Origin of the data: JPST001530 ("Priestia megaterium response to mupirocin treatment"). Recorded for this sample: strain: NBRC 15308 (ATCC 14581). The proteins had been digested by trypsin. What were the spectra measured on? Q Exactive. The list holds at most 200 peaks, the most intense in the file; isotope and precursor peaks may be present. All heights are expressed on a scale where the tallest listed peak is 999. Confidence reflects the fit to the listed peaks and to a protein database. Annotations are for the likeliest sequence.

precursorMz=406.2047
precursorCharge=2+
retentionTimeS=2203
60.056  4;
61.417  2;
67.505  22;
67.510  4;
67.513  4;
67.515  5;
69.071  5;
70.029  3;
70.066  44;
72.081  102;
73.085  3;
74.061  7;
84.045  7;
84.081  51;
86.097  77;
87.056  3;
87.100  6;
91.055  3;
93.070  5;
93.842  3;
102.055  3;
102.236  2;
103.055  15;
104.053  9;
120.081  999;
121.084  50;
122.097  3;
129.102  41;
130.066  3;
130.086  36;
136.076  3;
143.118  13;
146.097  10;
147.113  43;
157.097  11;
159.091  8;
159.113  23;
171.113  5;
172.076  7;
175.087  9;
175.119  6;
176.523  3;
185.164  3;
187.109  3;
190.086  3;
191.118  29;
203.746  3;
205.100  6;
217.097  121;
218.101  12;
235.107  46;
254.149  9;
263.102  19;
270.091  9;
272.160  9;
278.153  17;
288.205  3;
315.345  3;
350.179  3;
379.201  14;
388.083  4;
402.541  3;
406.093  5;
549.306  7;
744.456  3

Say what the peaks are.
147.113 (y_1 +K), 278.153 (y_2 +M), 379.201 (y_3 +T), 549.306 (y_5 +GI), 263.102 (b_2 +FD), 129.102 (y_1-18), 130.086 (y_1-17), 235.107 (a_2), 143.118 (internal-GI-28), 171.113 (internal-GI), 254.149 (internal-GIT-18), 272.160 (internal-GIT), 74.061 (imm(T)), 84.081 (imm(K-17)), 86.097 (imm(L/I)), 104.053 (imm(M)), 120.081 (imm(F)), 87.100 (imm(L/I) 13C), 121.084 (imm(F) 13C)

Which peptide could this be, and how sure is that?
FDGITMK (high)

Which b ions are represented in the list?
b2.